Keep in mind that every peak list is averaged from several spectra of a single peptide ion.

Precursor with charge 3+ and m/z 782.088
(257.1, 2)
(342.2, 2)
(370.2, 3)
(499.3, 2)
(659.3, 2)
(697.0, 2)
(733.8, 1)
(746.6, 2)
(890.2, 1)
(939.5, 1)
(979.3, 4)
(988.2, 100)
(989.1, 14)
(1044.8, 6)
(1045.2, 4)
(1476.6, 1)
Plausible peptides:
#1 AGQIPVEDDILLTHTLEPQVR | high, 90%
Modified residues: none
Bonds covered: 3 of 20
Source protein: Ribosome assembly factor mrt4 (mrt4, Q9USZ6)
Protein positions: 146-166
Peak annotations: 499.3 = y4 | 988.2 = y17²⁺ | 659.3 = y17³⁺ | 1044.8 = y18²⁺ | 257.1 = b3 | 370.2 = b4

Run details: This one is from Schizosaccharomyces pombe. Acquired with CID fragmentation. Fragment tolerance: 0.5 m/z.